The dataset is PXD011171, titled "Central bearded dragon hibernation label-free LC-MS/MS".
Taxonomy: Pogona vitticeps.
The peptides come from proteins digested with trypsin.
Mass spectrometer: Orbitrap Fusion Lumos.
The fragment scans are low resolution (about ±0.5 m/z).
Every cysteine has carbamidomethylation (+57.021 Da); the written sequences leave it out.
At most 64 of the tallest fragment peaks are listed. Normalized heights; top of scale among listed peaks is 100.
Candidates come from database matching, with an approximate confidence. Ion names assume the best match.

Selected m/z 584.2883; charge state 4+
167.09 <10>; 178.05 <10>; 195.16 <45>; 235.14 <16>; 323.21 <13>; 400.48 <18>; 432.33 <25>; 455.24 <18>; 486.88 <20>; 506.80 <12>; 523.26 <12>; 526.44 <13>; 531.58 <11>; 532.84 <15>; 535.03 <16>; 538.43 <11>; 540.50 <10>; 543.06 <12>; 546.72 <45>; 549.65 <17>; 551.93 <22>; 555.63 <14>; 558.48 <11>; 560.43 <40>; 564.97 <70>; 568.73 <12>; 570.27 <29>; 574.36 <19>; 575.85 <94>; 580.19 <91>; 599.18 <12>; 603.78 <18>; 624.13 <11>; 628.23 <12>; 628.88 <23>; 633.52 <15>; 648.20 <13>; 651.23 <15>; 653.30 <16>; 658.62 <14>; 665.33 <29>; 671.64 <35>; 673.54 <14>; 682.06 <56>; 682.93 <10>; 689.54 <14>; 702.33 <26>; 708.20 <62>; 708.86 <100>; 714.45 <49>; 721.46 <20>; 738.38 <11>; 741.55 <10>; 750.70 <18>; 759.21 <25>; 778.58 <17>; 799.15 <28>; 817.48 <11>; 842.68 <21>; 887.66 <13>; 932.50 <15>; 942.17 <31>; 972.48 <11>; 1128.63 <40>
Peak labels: {"432.33": "y4", "560.43": "y5", "689.54": "y6", "817.48": "y7", "932.50": "y8", "1128.63": "y10", "564.97": "y10^2+", "633.52": "y11^2+", "682.06": "y12^2+", "455.24": "y12^3+", "799.15": "y14^2+", "842.68": "y15^2+", "942.17": "y17^2+", "671.64": "y18^3+", "714.45": "y19^3+", "195.16": "b2", "323.21": "b3", "523.26": "b5", "651.23": "b6", "738.38": "b7", "972.48": "b9", "486.88": "b9^2+", "603.78": "b11^2+", "526.44": "b10-H2O^2+", "167.09": "a2", "750.70": "y13^2+ or b14-H2O^2+", "580.19": "precursor-H2O^4+"}
Interpretation: GHQEAQSPHPHPVDQEKTVGR, probability 99%
Modifications: none
Precursor error: -0.9 ppm
Explained intensity: 48%
Cleavages seen: 14 of 20
Protein: Fetuin-B (FETUB, A0A6J0V010)
Position in protein: 328-348
Species: Pogona vitticeps
Observed mass: 2333.124 Da
Residues the ladder does not order: G1-H2, P8-H9, P12-V13, T18-R21